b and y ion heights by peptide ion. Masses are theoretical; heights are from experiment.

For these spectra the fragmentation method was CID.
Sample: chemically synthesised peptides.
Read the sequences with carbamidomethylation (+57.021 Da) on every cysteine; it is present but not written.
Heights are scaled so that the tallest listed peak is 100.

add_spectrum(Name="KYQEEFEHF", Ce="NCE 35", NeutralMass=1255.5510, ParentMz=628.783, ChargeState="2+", peaks=[(1128.463, 30.0, "y8"), (1091.479, 2.0, "b8"), (965.400, 10.0, "y7"), (954.420, 33.0, "b7"), (837.341, 14.0, "y6"), (825.378, 4.0, "b6"), (708.299, 9.0, "y5"), (678.309, 5.0, "b5"), (579.256, 10.0, "y4"), (564.735, 2.0, "y8^2"), (549.267, 4.0, "b4"), (546.243, 100.0, "b8^2"), (432.188, 3.0, "y3"), (420.224, 2.0, "b3"), (303.145, 14.0, "y2"), (292.166, 6.0, "b2"), (275.137, 2.0, "b4^2")])

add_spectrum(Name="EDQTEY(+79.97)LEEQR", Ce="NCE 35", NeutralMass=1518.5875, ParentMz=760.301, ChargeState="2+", peaks=[(1390.552, 1.0, "y10"), (1345.483, 6.0, "b10"), (1275.525, 2.0, "y9"), (1217.425, 9.0, "b9"), (1147.467, 46.0, "y8"), (1088.382, 20.0, "b8"), (1046.419, 36.0, "y7"), (959.339, 12.0, "b7"), (917.376, 100.0, "y6"), (846.255, 7.0, "b6"), (695.780, 70.0, "y10^2"), (674.347, 64.0, "y5"), (638.266, 20.0, "y9^2"), (603.226, 14.0, "b5"), (574.237, 9.0, "y8^2"), (561.263, 60.0, "y4"), (474.183, 14.0, "b4"), (459.192, 5.0, "y6^2"), (432.220, 47.0, "y3"), (373.135, 11.0, "b3"), (337.677, 5.0, "y5^2"), (303.178, 25.0, "y2"), (245.077, 2.0, "b2")])

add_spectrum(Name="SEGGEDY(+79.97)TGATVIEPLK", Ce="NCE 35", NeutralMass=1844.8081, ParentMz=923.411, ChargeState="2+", peaks=[(1699.710, 12.0, "b16"), (1629.741, 4.0, "y15"), (1586.626, 1.0, "b15"), (1572.719, 3.0, "y14"), (1515.698, 2.0, "y13"), (1489.573, 42.0, "b14"), (1386.655, 48.0, "y12"), (1360.530, 43.0, "b13"), (1271.628, 40.0, "y11"), (1247.446, 13.0, "b12"), (1148.378, 20.0, "b11"), (1047.330, 21.0, "b10"), (1028.599, 100.0, "y10"), (976.293, 9.0, "b9"), (927.551, 9.0, "y9"), (879.895, 14.0, "y16^2"), (870.529, 52.0, "y8"), (818.224, 23.0, "b7"), (815.374, 61.0, "y15^2"), (799.492, 63.0, "y7"), (786.863, 8.0, "y14^2"), (758.353, 17.0, "y13^2"), (698.445, 51.0, "y6"), (693.831, 6.0, "y12^2"), (599.376, 57.0, "y5"), (575.194, 11.0, "b6"), (514.803, 3.0, "y10^2"), (486.292, 57.0, "y4"), (464.279, 2.0, "y9^2"), (460.167, 6.0, "b5"), (435.768, 3.0, "y8^2"), (357.250, 50.0, "y3"), (331.125, 3.0, "b4"), (274.103, 1.0, "b3")])

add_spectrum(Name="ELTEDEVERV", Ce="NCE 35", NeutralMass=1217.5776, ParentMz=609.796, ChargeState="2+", peaks=[(1101.506, 4.0, "b9"), (976.458, 68.0, "y8"), (945.405, 11.0, "b8"), (875.411, 41.0, "y7"), (816.362, 11.0, "b7"), (746.368, 96.0, "y6"), (717.294, 6.0, "b6"), (631.341, 47.0, "y5"), (588.251, 6.0, "b5"), (551.257, 86.0, "b9^2"), (545.275, 5.0, "y9^2"), (502.298, 88.0, "y4"), (488.733, 62.0, "y8^2"), (473.224, 9.0, "b4"), (438.209, 9.0, "y7^2"), (403.230, 100.0, "y3"), (344.182, 9.0, "b3"), (274.187, 53.0, "y2"), (243.134, 11.0, "b2")])

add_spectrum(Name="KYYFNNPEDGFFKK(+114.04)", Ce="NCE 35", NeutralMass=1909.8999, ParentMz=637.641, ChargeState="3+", peaks=[(1522.664, 2.0, "b12"), (1375.595, 1.0, "b11"), (1228.527, 4.0, "b10"), (1195.574, 1.0, "y9"), (1171.505, 5.0, "b9"), (1081.531, 8.0, "y8"), (1056.479, 7.0, "b8"), (984.479, 6.0, "y7"), (891.910, 39.0, "y13^2"), (855.436, 94.0, "y6"), (830.383, 74.0, "b6"), (825.883, 11.0, "b13^2"), (810.378, 14.0, "y12^2"), (761.836, 12.0, "b12^2"), (740.409, 76.0, "y5"), (728.846, 18.0, "y11^2"), (716.340, 12.0, "b5"), (688.301, 23.0, "b11^2"), (683.388, 28.0, "y4"), (655.312, 5.0, "y10^2"), (614.767, 9.0, "b10^2"), (602.297, 26.0, "b4"), (598.291, 13.0, "y9^2"), (586.256, 27.0, "b9^2"), (541.269, 100.0, "y8^2"), (536.319, 69.0, "y3"), (528.743, 21.0, "b8^2"), (492.743, 2.0, "y7^2"), (464.222, 6.0, "b7^2"), (455.229, 21.0, "b3"), (428.222, 16.0, "y6^2"), (415.695, 13.0, "b6^2"), (389.251, 20.0, "y2"), (370.708, 9.0, "y5^2"), (358.674, 3.0, "b5^2"), (342.197, 23.0, "y4^2"), (301.652, 1.0, "b4^2"), (292.166, 7.0, "b2"), (268.663, 1.0, "y3^2"), (261.156, 19.0, "y1"), (228.118, 2.0, "b3^2")])